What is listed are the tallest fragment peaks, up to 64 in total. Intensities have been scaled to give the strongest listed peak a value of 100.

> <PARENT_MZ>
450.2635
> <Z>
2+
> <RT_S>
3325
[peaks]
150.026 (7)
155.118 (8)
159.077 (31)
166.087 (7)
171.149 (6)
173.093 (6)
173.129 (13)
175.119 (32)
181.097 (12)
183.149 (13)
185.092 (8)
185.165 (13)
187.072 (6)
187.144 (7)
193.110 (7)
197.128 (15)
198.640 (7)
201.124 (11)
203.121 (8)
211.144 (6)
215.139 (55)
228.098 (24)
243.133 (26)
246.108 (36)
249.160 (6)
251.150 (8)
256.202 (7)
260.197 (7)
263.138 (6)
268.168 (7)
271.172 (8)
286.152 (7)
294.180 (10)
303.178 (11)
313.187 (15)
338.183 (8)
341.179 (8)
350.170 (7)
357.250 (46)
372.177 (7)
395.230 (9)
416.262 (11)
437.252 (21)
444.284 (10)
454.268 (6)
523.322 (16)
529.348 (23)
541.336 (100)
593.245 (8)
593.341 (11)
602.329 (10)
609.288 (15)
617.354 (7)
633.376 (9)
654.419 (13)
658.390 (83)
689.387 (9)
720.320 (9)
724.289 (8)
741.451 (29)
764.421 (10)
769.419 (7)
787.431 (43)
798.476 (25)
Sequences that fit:
* TGSLPSPLK (confident, 99%)
PTMs: none
Monoisotopic mass: 898.5124 Da
Intensity explained: 35%
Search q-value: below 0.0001
Species: Aquifex aeolicus
Observed mass: 898.512 Da
Marked peaks: y5 at 541.336, y3 at 357.250, b3 at 246.108, b2 at 159.077, y7 at 741.451, y8 at 798.476, b3-H2O at 228.098, y5-H2O at 523.322, y6 at 654.419, y4 at 444.284, internal LPSP at 395.230, y5²⁺ at 271.172, b4-H2O at 341.179, y2 at 260.197

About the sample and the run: Taxonomy: Aquifex aeolicus. Cells lysed, total soluble and membrane proteins solubilised in 5% SDS, trypsin digested on S-Trap micro columns; nano-LC C18 (EASY-spray) on Q Exactive Plus, top-10 data-dependent acquisition, Proteome Discoverer/Sequest search. The sample: strain: VF5; material: cells; medium: SME mineral medium with thiosulfate under H2/CO2; time: late exponential phase; extract: total protein extract (5% SDS), S-Trap digestion. Protein cleavage by trypsin. Dissociation method: HCD.